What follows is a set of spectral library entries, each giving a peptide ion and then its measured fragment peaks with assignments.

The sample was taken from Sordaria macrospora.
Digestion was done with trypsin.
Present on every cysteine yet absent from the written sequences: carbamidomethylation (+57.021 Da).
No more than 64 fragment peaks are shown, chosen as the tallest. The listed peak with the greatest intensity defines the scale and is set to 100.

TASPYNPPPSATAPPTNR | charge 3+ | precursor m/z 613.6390
* 136.075	2 = imm Y
* 141.102	2
* 145.097	8 = a2
* 155.081	2 = b2-H2O
* 167.082	1 = internal SP-H2O
* 173.092	9 = b2
* 175.119	2 = y1
* 185.092	1 = internal SP
* 195.112	2 = internal PP
* 197.084	1
* 233.128	3 = internal PY-CO
* 261.124	3 = internal PY
* 278.151	2
* 293.162	2
* 330.145	2
* 339.166	3 = b4-H2O
* 361.186	2
* 375.166	11 = internal PYN
* 379.196	3 = internal PPPS
* 390.208	1 = y3
* 428.216	3 = internal PSATA
* 432.219	2
* 436.221	3
* 450.236	3 = internal PPPSA
* 454.223	1
* 462.196	3 = internal SPYN
* 470.236	1 = y4-NH3
* 487.262	22 = y4
* 519.240	5
* 524.283	2
* 525.275	2
* 533.273	16
* 546.283	1 = y11-NH3(2+)
* 551.280	3 = internal PPPSAT
* 554.792	3 = y11(2+)
* 555.292	4
* 566.305	1 = y5-H2O
* 567.290	6 = y5-NH3
* 584.314	100 = y5
* 589.259	1
* 599.248	1
* 603.314	2 = y12(2+)
* 603.818	5
* 604.307	3
* 616.273	5 = b6-H2O
* 617.264	5
* 622.322	3
* 634.284	8 = b6
* 655.352	11 = y6
* 731.332	3 = b7
* 756.399	9 = y7
* 827.433	2 = y8
* 908.419	2 = b9-NH3
* 914.469	3 = y9
* 976.464	1
* 993.503	1 = y10-H2O
* 994.483	3
* 995.459	2
* 1011.520	11 = y10
* 1083.510	1 = b11
* 1090.560	5 = y11-H2O
* 1108.579	3 = y11
* 1187.613	7 = y12-H2O
* 1205.620	2 = y12
Certainty: 0.99

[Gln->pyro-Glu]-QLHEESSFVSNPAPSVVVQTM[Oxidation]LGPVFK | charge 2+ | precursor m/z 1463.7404
* 294.180	10 = y2
* 362.182	30 = b3
* 463.227	6 = a4
* 490.301	18 = y4
* 491.225	40 = b4
* 547.323	30 = y5
* 592.270	7 = a5
* 620.268	60 = b5
* 660.408	12 = y6
* 689.286	18 = b6-H2O
* 707.298	41 = b6
* 758.312	20
* 759.305	6
* 776.321	51 = b7-H2O
* 794.332	25 = b7
* 807.451	7 = y7
* 844.485	8 = y8-CH4SO
* 895.396	10
* 908.495	11 = y8
* 909.485	6
* 913.404	20 = a8
* 923.385	100 = b8-H2O
* 941.395	30 = b8
* 972.537	8
* 1012.478	7
* 1022.453	7 = b9-H2O
* 1036.544	12 = y9
* 1040.465	86 = b9
* 1071.619	7 = y10-CH4SO
* 1109.488	29 = b10-H2O
* 1127.490	13 = b10
* 1135.614	11 = y10
* 1170.690	7 = y11-CH4SO
* 1171.672	6
* 1213.534	8
* 1223.538	23 = b11-H2O
* 1224.525	27 = b11-NH3
* 1234.687	14 = y11
* 1241.542	69 = b11
* 1338.581	9 = b12
* 1392.607	17 = b13-NH3
* 1409.636	30 = b13
* 1423.705	6
* 1432.220	12
* 1453.837	39 = y14-CH4SO
* 1455.732	10
* 1517.830	50 = y14
* 1519.817	7
* 1588.866	8 = y15
* 1621.928	57 = y16-CH4SO
* 1623.914	7
* 1685.925	76 = y16
* 1687.903	9
* 1736.988	10
* 1791.834	10 = b17
* 1799.950	15 = y17
* 1823.015	12
* 1823.998	21
* 1886.026	14
* 1886.985	33 = y18
* 1890.883	6
* 1922.025	7
* 1986.063	12 = y19
* 2926.413	36
Certainty: 0.99

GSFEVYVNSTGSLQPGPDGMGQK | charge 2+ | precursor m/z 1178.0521
* 163.057	6
* 205.098	3
* 263.139	2 = internal VY
* 270.145	1
* 274.119	4 = b3-H2O
* 277.118	6 = internal FE
* 292.129	5 = b3
* 321.082	1
* 332.193	4 = y3
* 346.138	1 = internal SFE-H2O
* 364.152	2 = internal SFE
* 367.161	3 = internal PGPD
* 375.133	3
* 376.189	4 = internal FEV
* 393.179	2 = a4
* 403.163	2 = b4-H2O
* 421.172	8 = b4
* 435.224	1
* 463.229	2 = y4
* 475.216	3
* 492.246	1
* 502.231	4 = b5-H2O
* 520.251	19 = y5
* 539.220	2
* 546.255	2
* 555.221	1 = internal PGPDGM
* 564.266	3
* 574.292	1
* 633.286	2
* 638.291	3
* 651.298	2
* 655.306	3 = a6
* 665.291	5 = b6-H2O
* 683.302	6 = b6
* 732.335	9 = y7
* 737.348	1
* 740.307	4
* 754.375	1 = a7
* 758.317	4
* 764.359	2 = b7-H2O
* 782.371	3 = b7
* 789.357	8 = y8
* 855.390	4
* 868.395	10 = y9-H2O
* 870.389	1
* 879.396	1 = b8-NH3
* 886.411	100 = y9
* 996.456	3 = y10-H2O
* 997.444	17 = y10-NH3
* 1014.466	3 = y10
* 1127.540	4 = y11
* 1214.581	2 = y12
* 1271.610	9 = y13
* 1372.646	5 = y14
* 1459.674	8 = y15
* 1556.695	2 = y16-NH3
* 1557.675	2
* 1573.727	11 = y16
* 1575.696	2
* 1672.779	2 = y17
* 1673.792	6
* 1835.860	8 = b18
Certainty: 0.99

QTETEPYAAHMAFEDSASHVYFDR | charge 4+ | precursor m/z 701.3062
* 195.075	8
* 203.102	8 = internal TE-CO
* 212.103	11 = b2-H2O
* 213.087	25 = b2-NH3
* 230.112	7 = b2
* 231.097	14 = internal TE
* 233.129	12 = internal PY-CO
* 249.157	6
* 261.124	8 = internal PY
* 269.105	7 = internal HM
* 301.826	9
* 324.119	11
* 332.160	12 = y8(3+)
* 340.140	7 = internal AHM
* 342.125	6 = b3-NH3
* 403.192	8
* 407.151	6
* 418.706	13 = y6(2+)
* 425.166	19
* 437.215	8 = y3
* 443.181	10 = b4-NH3
* 462.216	7 = y7(2+)
* 540.248	7
* 555.736	7 = b10-H2O(2+)
* 571.234	13 = b5-H2O
* 598.762	6 = y10(2+)
* 600.277	55 = y4
* 604.599	13 = y15(3+)
* 651.952	9 = y17(3+)
* 663.277	7
* 671.289	7 = internal PYAAHM
* 696.804	19 = precursor-H2O(4+)
* 697.042	6 = precursor-NH3(4+)
* 699.344	41 = y5
* 736.822	13 = y12(2+)
* 759.414	19
* 772.344	24 = y13(2+)
* 775.667	14
* 831.340	7 = b7-H2O
* 836.405	19 = y6
* 837.393	7
* 837.861	20 = y14(2+)
* 838.349	7 = b22(3+)
* 852.344	7 = b15-H2O(2+)
* 873.487	7
* 889.374	7
* 892.456	6
* 902.369	9
* 906.390	20 = y15(2+)
* 906.870	7
* 923.436	17 = y7
* 973.421	21 = b9-H2O
* 977.434	11 = y17(2+)
* 994.450	8
* 1081.508	39 = y9
* 1107.485	11 = y19(2+)
* 1107.964	6
* 1196.522	12 = y10
* 1325.568	10 = y11
* 1472.637	12 = y12
* 1543.680	13 = y13
* 1881.797	16
* 2115.897	8
* 2212.963	100
Certainty: 0.99

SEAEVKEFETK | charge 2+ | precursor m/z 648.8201
* 102.056	4 = imm E
* 126.055	4
* 126.410	3
* 126.431	5
* 126.456	3
* 129.102	70 = y1-H2O
* 130.087	19 = y1-NH3
* 147.113	35 = y1
* 154.050	12
* 171.077	15
* 172.061	4
* 173.092	10 = internal EA-CO
* 185.129	3
* 189.087	72 = a2
* 199.071	3 = b2-H2O
* 201.086	30 = internal EA
* 201.123	4
* 217.081	100 = b2
* 228.170	6 = internal VK
* 230.149	14 = y2-H2O
* 248.160	90 = y2
* 258.145	3 = internal KE
* 288.118	46 = b3
* 300.156	12 = internal AEV
* 357.215	3 = internal EVK
* 359.192	11 = y3-H2O
* 377.202	5 = y3
* 389.165	11 = a4
* 399.150	10 = b4-H2O
* 417.162	49 = b4
* 440.741	12 = y7(2+)
* 488.243	7
* 496.259	14 = y8-H2O(2+)
* 498.222	6 = b5-H2O
* 505.261	5 = y8(2+)
* 514.931	4
* 516.234	12 = b5
* 524.272	29 = y4
* 531.771	3 = y9-H2O(2+)
* 534.255	16 = internal KEFE
* 540.782	55 = y9(2+)
* 546.210	3
* 596.299	5 = y10-H2O(2+)
* 605.307	12 = y10(2+)
* 617.288	6
* 633.315	4
* 635.304	23 = y5-H2O
* 639.811	6 = precursor-H2O(2+)
* 653.315	38 = y5
* 704.363	6
* 725.393	4
* 763.390	6 = y6-H2O
* 773.368	15 = b7
* 781.408	82 = y6
* 833.395	13
* 880.480	83 = y7
* 920.430	6 = b8
* 934.418	5
* 984.479	11
* 991.497	7 = y8-H2O
* 1009.514	28 = y8
* 1049.472	20 = b9
* 1080.558	78 = y9
* 1304.101	4
Certainty: 0.99